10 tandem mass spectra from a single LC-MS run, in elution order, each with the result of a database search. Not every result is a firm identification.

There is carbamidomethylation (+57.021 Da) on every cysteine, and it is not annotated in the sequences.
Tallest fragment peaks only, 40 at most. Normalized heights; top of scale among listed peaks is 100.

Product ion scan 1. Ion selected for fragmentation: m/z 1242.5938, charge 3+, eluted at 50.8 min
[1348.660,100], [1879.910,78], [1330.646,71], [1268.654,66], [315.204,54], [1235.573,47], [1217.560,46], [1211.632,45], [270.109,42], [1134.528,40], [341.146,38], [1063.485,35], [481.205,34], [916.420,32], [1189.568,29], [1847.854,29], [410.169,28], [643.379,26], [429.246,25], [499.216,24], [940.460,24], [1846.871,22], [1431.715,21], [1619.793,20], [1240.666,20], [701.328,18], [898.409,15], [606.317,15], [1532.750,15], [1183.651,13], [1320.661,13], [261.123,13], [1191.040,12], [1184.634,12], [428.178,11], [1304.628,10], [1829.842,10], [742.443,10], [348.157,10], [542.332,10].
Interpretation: HIASYESQFATLPGDASAPYSTYGPGS[+27.9949]AEVTLNPAK
ID confidence: 35%
Could also be: another sequence or form (confidence 65%)
Neutral mass: 3724.760 Da
Labelled peaks: y3 at 315.204 | y4 at 429.246 | y5 at 542.332 | y6 at 643.379 | y7 at 742.443 | y12 at 1211.632 | y12^2 at 606.317 | y13 at 1268.654 | y14 at 1431.715 | y15 at 1532.750 | y16 at 1619.793 | y18 at 1879.910 | y18^2 at 940.460 | y24^2 at 1189.568 | b6 at 701.328 | b8 at 916.420 | b9 at 1063.485 | b10 at 1134.528 | b11 at 1235.573 | b12 at 1348.660 | b18 at 1846.871 | b8-H2O at 898.409 | b11-H2O at 1217.560 | b12-H2O at 1330.646 | b18-NH3 at 1829.842 | a12 at 1320.661 | int. PY at 261.123 | int. PGD at 270.109 | int. PGDA at 341.146 | int. PYS at 348.157 | int. PGDAS at 428.178 | int. PGDASA at 499.216

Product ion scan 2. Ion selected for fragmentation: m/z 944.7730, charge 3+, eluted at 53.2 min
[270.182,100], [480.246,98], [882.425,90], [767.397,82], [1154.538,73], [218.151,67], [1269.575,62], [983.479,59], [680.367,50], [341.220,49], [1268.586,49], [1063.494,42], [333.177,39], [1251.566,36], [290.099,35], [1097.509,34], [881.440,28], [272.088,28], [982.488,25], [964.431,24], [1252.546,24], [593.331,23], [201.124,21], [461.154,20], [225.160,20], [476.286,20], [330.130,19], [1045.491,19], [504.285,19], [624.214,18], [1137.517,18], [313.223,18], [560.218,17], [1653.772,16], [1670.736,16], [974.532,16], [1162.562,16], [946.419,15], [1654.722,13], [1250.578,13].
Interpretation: GVLAYTEDDVVSSDLNGNTN[+0.9840]SSIFDAK
ID confidence: 55%
Could also be: GVLAYTEDDVVSSDLNGN[+0.9840]TNSSIFDAK (confidence 40%)
Species: Gibberella zeae | Neutral mass: 2831.297 Da
Labelled peaks (first sequence): y2 at 218.151 | y3 at 333.177 | y4 at 480.246 | y5 at 593.331 | y6 at 680.367 | y7 at 767.397 | y8 at 882.425 | y9 at 983.479 | y10 at 1097.509 | y11 at 1154.538 | y12 at 1268.586 | y16 at 1670.736 | b3 at 270.182 | b4 at 341.220 | b5 at 504.285 | b9 at 964.431 | b10 at 1063.494 | b11 at 1162.562 | y2-NH3 at 201.124 | y11-NH3 at 1137.517 | y12-H2O at 1250.578 | y12-NH3 at 1251.566 | b9-H2O at 946.419 | b10-H2O at 1045.491 | a4 at 313.223 | a5 at 476.286 | int. SSD-H2O at 272.088 | int. SSD at 290.099 | int. DDV at 330.130 | int. TEDD at 461.154

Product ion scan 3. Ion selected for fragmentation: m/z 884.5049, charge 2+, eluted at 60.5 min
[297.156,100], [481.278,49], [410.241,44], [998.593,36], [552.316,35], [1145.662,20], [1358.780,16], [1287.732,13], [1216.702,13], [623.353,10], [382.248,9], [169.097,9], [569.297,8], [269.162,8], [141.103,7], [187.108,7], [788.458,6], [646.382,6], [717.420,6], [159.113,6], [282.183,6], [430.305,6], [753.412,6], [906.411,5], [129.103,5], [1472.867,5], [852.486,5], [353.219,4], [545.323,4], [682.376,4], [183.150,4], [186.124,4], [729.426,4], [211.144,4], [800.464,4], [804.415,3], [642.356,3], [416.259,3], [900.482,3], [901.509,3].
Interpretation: [+26.0157]-AAQIAAAFPIAATDLAVK
ID confidence: 90%
Calculated mass: 1766.9931 Da | Intensity explained: 87% | Species: Gibberella zeae | Neutral mass: 1766.995 Da
Labelled peaks: y4 at 430.305 | y5 at 545.323 | y6 at 646.382 | y7 at 717.420 | y8 at 788.458 | y10 at 998.593 | y11 at 1145.662 | y12 at 1216.702 | y13 at 1287.732 | y14 at 1358.780 | y16^2 at 800.464 | b2 at 169.097 | b3 at 297.156 | b4 at 410.241 | b5 at 481.278 | b6 at 552.316 | b7 at 623.353 | y1-H2O at 129.103 | a2 at 141.103 | a3 at 269.162 | a4 at 382.248 | int. PI-CO at 183.150 | int. PI at 211.144 | int. PIA at 282.183 | int. PIAA at 353.219 | int. PIAATD at 569.297

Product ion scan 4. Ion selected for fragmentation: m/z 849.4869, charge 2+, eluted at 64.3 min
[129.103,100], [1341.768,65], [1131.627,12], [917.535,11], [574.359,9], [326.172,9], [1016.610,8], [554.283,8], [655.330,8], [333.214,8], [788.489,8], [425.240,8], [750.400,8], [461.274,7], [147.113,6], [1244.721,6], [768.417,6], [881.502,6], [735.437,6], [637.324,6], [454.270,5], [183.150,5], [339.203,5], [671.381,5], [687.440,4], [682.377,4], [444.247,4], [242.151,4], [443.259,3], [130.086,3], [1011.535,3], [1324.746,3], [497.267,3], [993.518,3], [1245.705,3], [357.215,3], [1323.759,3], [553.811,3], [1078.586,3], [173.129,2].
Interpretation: S[+27.9949]IKPLDVETIIQSVK
ID confidence: 75%
Could also be: [+27.9949]-SIKPLDVETIIQSVK (confidence 15%)
Neutral mass: 1696.959 Da
Labelled peaks (first sequence): y1 at 147.113 | y3 at 333.214 | y4 at 461.274 | y5 at 574.359 | y6 at 687.440 | y7 at 788.489 | y8 at 917.535 | y9 at 1016.610 | y10 at 1131.627 | y11 at 1244.721 | y12 at 1341.768 | y12^2 at 671.381 | y13^2 at 735.437 | b3 at 357.215 | b4 at 454.270 | b6 at 682.377 | b9 at 1011.535 | y1-H2O at 129.103 | y1-NH3 at 130.086 | y4-H2O at 443.259 | y4-NH3 at 444.247 | y12-H2O at 1323.759 | y12-NH3 at 1324.746 | b3-H2O at 339.203 | b9-H2O at 993.518 | b9-H2O^2 at 497.267 | b10-H2O^2 at 553.811 | int. IQ at 242.151 | int. PLD at 326.172 | int. PLDV at 425.240 | int. PLDVE at 554.283 | int. PLDVET at 655.330

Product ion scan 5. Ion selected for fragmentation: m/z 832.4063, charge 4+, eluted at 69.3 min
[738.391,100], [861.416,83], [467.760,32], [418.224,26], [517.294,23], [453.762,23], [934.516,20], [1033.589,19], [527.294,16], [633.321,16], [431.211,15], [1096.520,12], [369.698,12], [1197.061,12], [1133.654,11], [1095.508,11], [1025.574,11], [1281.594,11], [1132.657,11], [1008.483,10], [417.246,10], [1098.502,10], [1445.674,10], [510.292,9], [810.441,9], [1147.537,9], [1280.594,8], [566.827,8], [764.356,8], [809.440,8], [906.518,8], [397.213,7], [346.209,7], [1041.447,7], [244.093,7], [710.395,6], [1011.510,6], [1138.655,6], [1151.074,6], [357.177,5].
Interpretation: AAIRDPNPVVVLENELMYGQSFPMSEAAQK + a sodium ion in place of a proton (+21.982 Da) (site open)
ID confidence: 90%
Neutral mass: 3325.596 Da
Labelled peaks: y3 at 346.209 | y4 at 417.246 | y6 at 633.321 | y7 at 764.356 | y8 at 861.416 | y8^2 at 431.211 | y9 at 1008.483 | y10 at 1095.508 | y12 at 1280.594 | y18^2 at 1041.447 | y20^2 at 1147.537 | y21^2 at 1197.061 | b5 at 527.294 | b7 at 738.391 | b7^2 at 369.698 | b8^2 at 418.224 | b9 at 934.516 | b9^2 at 467.760 | b10 at 1033.589 | b10^2 at 517.294 | b11 at 1132.657 | b11^2 at 566.827 | b21-H2O^2 at 1151.074 | a7 at 710.395 | a9 at 906.518 | int. EN at 244.093 | int. LEN at 357.177 | y10 isotope at 1096.520 | b11 isotope at 1133.654 | y12 isotope at 1281.594

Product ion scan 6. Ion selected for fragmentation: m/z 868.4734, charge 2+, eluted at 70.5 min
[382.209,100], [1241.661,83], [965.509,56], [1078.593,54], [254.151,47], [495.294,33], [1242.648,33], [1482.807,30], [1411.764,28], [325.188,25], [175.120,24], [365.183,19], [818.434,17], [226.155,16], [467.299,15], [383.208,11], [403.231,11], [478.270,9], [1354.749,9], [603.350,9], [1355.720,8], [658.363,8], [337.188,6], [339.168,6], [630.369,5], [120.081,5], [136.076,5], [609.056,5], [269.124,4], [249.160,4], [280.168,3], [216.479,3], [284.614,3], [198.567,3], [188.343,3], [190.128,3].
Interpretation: [+26.0157]-INAGLYIFNTSILDR
ID confidence: 80%
Could also be: another sequence or form (confidence 20%)
Neutral mass: 1734.932 Da
Labelled peaks: y1 at 175.120 | y3 at 403.231 | y5 at 603.350 | y7 at 818.434 | y8 at 965.509 | y9 at 1078.593 | y10 at 1241.661 | y11 at 1354.749 | y12 at 1411.764 | y13 at 1482.807 | b2 at 254.151 | b3 at 325.188 | b4 at 382.209 | b5 at 495.294 | b6 at 658.363 | b4-NH3 at 365.183 | b5-NH3 at 478.270 | a2 at 226.155 | a5 at 467.299 | immonium F at 120.081 | immonium Y at 136.076

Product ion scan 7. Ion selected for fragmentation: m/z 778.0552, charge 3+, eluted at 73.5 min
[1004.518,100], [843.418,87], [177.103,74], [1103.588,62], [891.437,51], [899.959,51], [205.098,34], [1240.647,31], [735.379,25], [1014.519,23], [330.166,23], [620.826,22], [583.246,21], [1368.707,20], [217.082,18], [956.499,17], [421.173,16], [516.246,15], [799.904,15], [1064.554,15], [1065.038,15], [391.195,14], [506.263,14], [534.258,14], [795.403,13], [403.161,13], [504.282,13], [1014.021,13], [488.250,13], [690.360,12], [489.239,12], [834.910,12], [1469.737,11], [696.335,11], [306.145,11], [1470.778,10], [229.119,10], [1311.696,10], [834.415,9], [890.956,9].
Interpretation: GFTDLLSETGAHVLNSWLS[+27.9949]TR
ID confidence: 65%
Could also be: GFTDLLSETGAHVLNSWLST[+27.9949]R (confidence 20%)
Species: Gibberella zeae | Neutral mass: 2331.144 Da
Labelled peaks (first sequence): y3 at 391.195 | y4 at 504.282 | y5 at 690.360 | y7 at 891.437 | y8 at 1004.518 | y9 at 1103.588 | y10 at 1240.647 | y10^2 at 620.826 | y11 at 1311.696 | y12 at 1368.707 | y13 at 1469.737 | y13^2 at 735.379 | y14^2 at 799.904 | y15^2 at 843.418 | y16^2 at 899.959 | y17^2 at 956.499 | y18^2 at 1014.021 | b2 at 205.098 | b3 at 306.145 | b4 at 421.173 | b5 at 534.258 | y15-H2O^2 at 834.415 | y15-NH3^2 at 834.910 | y16-H2O^2 at 890.956 | b4-H2O at 403.161 | b5-H2O at 516.246 | a2 at 177.103 | a5 at 506.263 | int. TD at 217.082 | int. DL at 229.119 | int. TDL at 330.166 | y18^2 isotope at 1014.519

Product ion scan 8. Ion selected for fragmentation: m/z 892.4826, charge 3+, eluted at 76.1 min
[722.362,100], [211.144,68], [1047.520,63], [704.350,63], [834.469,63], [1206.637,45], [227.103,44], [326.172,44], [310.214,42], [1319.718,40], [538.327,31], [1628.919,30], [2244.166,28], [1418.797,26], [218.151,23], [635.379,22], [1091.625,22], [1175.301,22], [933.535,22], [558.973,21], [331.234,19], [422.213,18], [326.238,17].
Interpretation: GHQVNSVPEVPLVIDSAVFE[+14.0157]AAAIAK
ID confidence: 35%
Could also be: another sequence or form (confidence 65%)
Neutral mass: 2674.426 Da
Labelled peaks: y2 at 218.151 | y3 at 331.234 | y8 at 834.469 | y9 at 933.535 | y11 at 1091.625 | y12 at 1206.637 | y13 at 1319.718 | y14 at 1418.797 | y16 at 1628.919 | b4 at 422.213 | b7 at 722.362 | b10 at 1047.520 | b7-H2O at 704.350 | int. PL at 211.144 | int. PE at 227.103 | int. VPL at 310.214 | int. VPE at 326.172 | int. PLVID at 538.327 | int. PEVPLV at 635.379

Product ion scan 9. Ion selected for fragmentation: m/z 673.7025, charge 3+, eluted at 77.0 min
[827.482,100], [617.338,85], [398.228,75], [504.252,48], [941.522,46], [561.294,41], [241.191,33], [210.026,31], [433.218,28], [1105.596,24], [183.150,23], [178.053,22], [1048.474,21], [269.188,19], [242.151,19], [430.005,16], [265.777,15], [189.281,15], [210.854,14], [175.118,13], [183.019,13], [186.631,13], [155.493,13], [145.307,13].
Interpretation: [+42.0106]-ILEYLQIYNPILASGNR
ID confidence: 90%
Elemental formula: C93H147N23O27 | Calculated mass: 2018.0837 Da | Intensity explained: 68% | Species: Gibberella zeae | Neutral mass: 2018.086 Da
Labelled peaks: y1 at 175.118 | y4 at 433.218 | y5 at 504.252 | y6 at 617.338 | y8 at 827.482 | y9 at 941.522 | b2 at 269.188 | b3 at 398.228 | b4 at 561.294 | a2 at 241.191 | int. LQ at 242.151

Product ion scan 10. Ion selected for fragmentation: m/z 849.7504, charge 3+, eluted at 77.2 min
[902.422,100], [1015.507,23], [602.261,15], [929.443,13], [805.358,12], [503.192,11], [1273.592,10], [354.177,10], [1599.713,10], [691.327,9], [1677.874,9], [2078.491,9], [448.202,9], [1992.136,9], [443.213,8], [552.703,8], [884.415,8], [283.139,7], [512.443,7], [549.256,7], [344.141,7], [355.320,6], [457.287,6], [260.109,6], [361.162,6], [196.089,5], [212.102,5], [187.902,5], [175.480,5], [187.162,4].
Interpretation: VCQDVLDVLDDFLIPNAATGES[+27.9949]K
ID confidence: 35%
Could also be: another sequence or form (confidence 65%)
Neutral mass: 2546.229 Da
Labelled peaks: y4 at 448.202 | y5 at 549.256 | y7 at 691.327 | y9 at 902.422 | y10 at 1015.507 | b2 at 260.109 | b4 at 503.192 | b5 at 602.261 | b8 at 929.443 | y9-H2O at 884.415 | int. PN at 212.102 | int. PNA at 283.139 | int. PNAA at 354.177 | int. DVLD at 443.213

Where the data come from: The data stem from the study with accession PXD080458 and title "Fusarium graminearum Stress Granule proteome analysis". The origin of the sample is Fusarium graminearum. The study characterises heat shock-induced stress granule-like structures in the wheat pathogen Fusarium graminearum, using purification followed by RNA-seq and proteomics. Proteins in the stress granule-enriched fraction were compared with whole-cell lysate under heat shock to find putative stress granule components, such as the mRNA export factor FgYra1. Recorded for this sample: extract: stress granule-enriched fraction. The protease here was trypsin. The spectra were recorded on Q Exactive.